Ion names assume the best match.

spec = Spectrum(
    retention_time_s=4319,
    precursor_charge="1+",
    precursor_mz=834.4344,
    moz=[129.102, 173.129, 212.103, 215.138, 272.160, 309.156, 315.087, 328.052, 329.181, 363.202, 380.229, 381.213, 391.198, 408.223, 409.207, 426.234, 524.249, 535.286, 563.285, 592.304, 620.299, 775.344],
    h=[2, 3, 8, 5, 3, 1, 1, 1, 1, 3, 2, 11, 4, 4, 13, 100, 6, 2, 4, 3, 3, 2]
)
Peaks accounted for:
ion	m/z
internal PGG	212.103
y2	215.138
y3	272.160
internal PGGP	309.156
y4	329.181
a4	381.213
b4-H2O	391.198
b4	409.207
y5	426.234
a6	535.286
b6	563.285
a7	592.304
b7	620.299
Top hit: (-17.03)-QPSIPGGPV
Conf.: 98%
Modifications: cyclisation to pyroglutamate on the N-terminus | Chemical formula: C38H59N9O12 | Calculated monoisotopic mass: 833.4283 Da | Error: -1.4 ppm | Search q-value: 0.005 | Protein: Alpha-2-HS-glycoprotein (AHSG, P12763) | Residues: 339-347 | Protein's organism: Bos taurus | Observed mass: 833.427 Da

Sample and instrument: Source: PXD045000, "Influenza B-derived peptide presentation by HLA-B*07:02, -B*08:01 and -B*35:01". Source organism: Homo sapiens. The samples were not digested with a protease. Measurements were performed with Q Exactive as the instrument.